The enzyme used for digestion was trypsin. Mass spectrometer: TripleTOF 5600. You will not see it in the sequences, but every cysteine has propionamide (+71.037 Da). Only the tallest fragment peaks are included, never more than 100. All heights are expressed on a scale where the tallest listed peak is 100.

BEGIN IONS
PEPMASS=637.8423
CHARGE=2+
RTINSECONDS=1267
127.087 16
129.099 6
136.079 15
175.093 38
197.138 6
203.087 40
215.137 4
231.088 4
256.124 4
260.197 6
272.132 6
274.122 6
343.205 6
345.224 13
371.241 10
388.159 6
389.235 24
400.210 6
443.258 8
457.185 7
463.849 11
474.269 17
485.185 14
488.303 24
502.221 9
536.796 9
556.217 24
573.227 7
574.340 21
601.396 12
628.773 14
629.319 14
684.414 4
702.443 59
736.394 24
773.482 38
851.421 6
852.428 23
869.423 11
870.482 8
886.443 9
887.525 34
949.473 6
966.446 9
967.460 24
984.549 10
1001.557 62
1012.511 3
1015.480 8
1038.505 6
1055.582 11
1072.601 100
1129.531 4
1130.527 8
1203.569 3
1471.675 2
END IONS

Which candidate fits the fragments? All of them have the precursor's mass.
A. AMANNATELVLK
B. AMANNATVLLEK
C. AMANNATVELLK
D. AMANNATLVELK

D fits best. Matching the b and y ions to the spectrum gives 12 for A, 12 for B, 12 for C and 15 for D.

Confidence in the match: 0.99
Matched peaks:
* 175.093 = a2
* 203.087 = b2
* 215.137 = internal-TL
* 260.197 = y2
* 274.122 = b3
* 343.205 = y6-NH3(2+)
* 388.159 = b4
* 389.235 = y3
* 485.185 = b5-NH3
* 488.303 = y4
* 536.796 = y10(2+)
* 556.217 = b6-NH3
* 601.396 = y5
* 629.319 = parent-NH3(2+)
* 702.443 = y6
* 773.482 = y7
* 869.423 = b9-NH3
* 870.482 = y8-NH3
* 886.443 = b9
* 887.525 = y8
* 984.549 = y9-NH3
* 1001.557 = y9
* 1015.480 = b10
* 1055.582 = y10-NH3
* 1072.601 = y10
Likely interfering peptide: GSYDDYVEGLR (2+, m/z 637.29): y3 345.224, y4 474.269, y6 736.394, y7 851.421, y8 966.446